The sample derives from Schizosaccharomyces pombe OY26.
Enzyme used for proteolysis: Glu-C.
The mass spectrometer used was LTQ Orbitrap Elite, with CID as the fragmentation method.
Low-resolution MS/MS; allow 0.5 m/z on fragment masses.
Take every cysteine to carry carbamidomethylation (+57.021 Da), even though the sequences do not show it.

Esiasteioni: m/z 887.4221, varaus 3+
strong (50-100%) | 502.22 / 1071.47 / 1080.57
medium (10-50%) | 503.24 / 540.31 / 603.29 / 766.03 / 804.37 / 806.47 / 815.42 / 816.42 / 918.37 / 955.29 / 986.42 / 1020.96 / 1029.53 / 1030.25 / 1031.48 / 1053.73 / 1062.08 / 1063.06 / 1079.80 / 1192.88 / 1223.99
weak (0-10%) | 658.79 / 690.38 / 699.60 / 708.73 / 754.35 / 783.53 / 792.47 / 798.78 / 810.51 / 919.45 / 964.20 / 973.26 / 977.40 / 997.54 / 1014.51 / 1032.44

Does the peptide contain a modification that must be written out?
None to report.

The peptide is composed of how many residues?
Residue count: 25.

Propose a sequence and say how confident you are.
DVPKSQVGGETDTTDVINNSTPKEE, 0.99

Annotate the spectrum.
{"y4": 502.22, "y5": 603.29, "y6": 690.38, "y7": 804.37, "y8": 918.37, "y9": 1031.48, "y23++": 1223.99, "y23+++": 816.42, "b7": 754.35, "b10": 997.54, "b15++": 766.03, "b16++": 815.42, "b19++": 986.42, "b20++": 1029.53, "b23++": 1192.88, "y9-NH3": 1014.51, "b16-H2O++": 806.47, "b20-NH3++ or b20-H2O++": 1020.96, "b21-H2O++ or b21-NH3++": 1071.47, "y4 isotope": 503.24, "y8 isotope": 919.45, "y9 isotope": 1032.44}